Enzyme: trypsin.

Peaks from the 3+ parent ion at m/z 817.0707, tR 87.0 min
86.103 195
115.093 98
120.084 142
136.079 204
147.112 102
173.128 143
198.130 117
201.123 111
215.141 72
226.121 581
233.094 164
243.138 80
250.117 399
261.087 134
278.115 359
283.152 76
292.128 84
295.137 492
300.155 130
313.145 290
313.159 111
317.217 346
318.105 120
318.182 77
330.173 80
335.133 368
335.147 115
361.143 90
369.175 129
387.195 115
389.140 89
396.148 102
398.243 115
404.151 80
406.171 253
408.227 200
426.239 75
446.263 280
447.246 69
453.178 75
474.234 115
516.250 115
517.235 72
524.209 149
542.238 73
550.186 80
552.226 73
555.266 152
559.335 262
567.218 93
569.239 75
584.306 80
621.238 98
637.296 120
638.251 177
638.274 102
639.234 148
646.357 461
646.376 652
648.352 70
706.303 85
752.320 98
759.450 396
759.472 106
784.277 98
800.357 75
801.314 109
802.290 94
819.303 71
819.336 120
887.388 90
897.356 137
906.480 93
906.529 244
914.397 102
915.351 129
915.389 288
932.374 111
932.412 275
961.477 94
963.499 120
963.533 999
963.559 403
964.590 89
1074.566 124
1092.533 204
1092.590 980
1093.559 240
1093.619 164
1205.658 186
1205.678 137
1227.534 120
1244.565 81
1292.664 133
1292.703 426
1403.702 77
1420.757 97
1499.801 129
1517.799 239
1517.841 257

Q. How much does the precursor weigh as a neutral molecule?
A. The expression (m/z − 1.00728) × 3 evaluates to 2448.190 Da.

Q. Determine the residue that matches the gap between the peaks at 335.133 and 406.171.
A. They sit 71.038 apart, and that matches alanine (A) (residue mass 71.037).

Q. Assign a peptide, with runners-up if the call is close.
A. NYGAYSYLPQSIEGFLSLEGLK (confidence 0.99)

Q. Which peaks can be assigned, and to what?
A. 1092.590 [y10] | 646.376 [y6] | 1292.703 [y12] | 963.559 [y9] | 250.117 [a2] | 335.133 [b3] | 278.115 [b2] | 317.217 [y3] | 915.389 [b8-NH3] | 446.263 [y4] | 932.412 [b8] | 559.335 [y5] | 1517.841 [y14] | 406.171 [b4] | 906.529 [y8] | 638.251 [b6-H2O] | 639.234 [b6-NH3] | 173.128 [int SI-CO] | 120.084 [imm. F] | 1205.678 [y11] | 261.087 [b2-NH3] | 300.155 [int IEG] | 1499.801 [y14-H2O] | 1074.566 [y10-H2O] | 318.105 [b3-NH3] | 819.336 [b7] | 1227.534 [b11-NH3] | 201.123 [int SI] | 801.314 [b7-H2O] | 759.472 [y7] | 147.112 [y1] | 914.397 [b8-H2O] | 1420.757 [y13] | 802.290 [b7-NH3] | 389.140 [b4-NH3] | 292.128 [int YGA] | 1244.565 [b11] | 318.182 [int GFL] | 569.239 [b5]

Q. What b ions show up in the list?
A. b2, b3, b4, b5, b7, b8 and b11.

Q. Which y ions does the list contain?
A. y1, y3, y4, y5, y6, y7, y8, y9, y10, y11, y12, y13 and y14.